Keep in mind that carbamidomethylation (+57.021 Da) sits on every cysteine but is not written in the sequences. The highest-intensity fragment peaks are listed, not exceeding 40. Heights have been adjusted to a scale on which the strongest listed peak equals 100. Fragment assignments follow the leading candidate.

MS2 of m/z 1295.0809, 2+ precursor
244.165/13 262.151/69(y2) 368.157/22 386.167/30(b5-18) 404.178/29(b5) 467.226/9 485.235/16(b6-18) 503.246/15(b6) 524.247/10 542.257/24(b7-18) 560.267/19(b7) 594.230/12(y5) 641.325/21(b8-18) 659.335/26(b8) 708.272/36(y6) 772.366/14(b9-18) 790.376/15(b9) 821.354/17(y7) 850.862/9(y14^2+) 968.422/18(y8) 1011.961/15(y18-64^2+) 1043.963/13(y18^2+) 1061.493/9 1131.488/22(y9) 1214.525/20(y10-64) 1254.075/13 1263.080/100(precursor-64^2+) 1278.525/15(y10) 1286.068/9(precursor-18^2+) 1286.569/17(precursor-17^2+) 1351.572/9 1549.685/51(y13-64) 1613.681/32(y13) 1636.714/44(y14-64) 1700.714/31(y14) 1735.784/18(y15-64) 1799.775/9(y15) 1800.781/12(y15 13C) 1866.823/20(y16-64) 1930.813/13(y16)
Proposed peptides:
* SGSTAVGVMVSPTHM[Oxidation]YFINCGDSR - secure
Mods: oxidation on M15; Elemental formula: C108H169N31O37S3; Calculated monoisotopic mass: 2588.1458 Da; Bond coverage: 14 of 23; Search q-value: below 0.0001; Taxon: Mus musculus; Precursor neutral mass: 2588.147 Da; Stretches of unproven order: S1-A5, P12-H14, C20-D22, S23-R24

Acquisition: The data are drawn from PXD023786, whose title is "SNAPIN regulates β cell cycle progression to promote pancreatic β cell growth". The biological source of the sample is Mus musculus. Proteins were proteolysed with trypsin. MS/MS on Orbitrap Fusion Lumos, fragmentation by HCD.